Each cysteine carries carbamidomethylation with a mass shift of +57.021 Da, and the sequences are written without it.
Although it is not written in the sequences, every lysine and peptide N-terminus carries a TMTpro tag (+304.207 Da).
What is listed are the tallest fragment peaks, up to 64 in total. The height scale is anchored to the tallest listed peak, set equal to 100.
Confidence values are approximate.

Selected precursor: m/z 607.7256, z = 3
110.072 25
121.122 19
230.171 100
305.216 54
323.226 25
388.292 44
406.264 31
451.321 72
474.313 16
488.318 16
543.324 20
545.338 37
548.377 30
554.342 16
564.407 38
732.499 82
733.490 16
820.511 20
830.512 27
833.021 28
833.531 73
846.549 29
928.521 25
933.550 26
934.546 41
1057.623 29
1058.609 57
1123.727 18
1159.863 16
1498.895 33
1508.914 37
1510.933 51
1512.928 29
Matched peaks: 451.321: y1, 564.407: y2, 732.499: y4, 846.549: y5, 406.264: b1, 543.324: b2, 488.318: b3^2, 545.338: b4^2, 110.072: immonium H, 305.216: cleaved tag
Candidate sequences:
#1 THKNPALK | 0.99
Elemental formula: C64[13C]21H144N16[15N]6O20 | Monoisotopic mass: 1820.1454 Da | Bond coverage: 6 of 7 | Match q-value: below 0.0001 | Source protein: Adenylyl cyclase-associated protein 1 (Cap1, P40124) | Observed mass: 1820.155 Da | Residues whose order the peaks leave open: P5-A6

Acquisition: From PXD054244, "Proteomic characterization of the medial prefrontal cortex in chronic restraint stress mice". The sample comes from Mus musculus. Experimental condition: material: medial prefrontal cortex. Proteins were cut into peptides with trypsin. Data acquired on Orbitrap Fusion Lumos.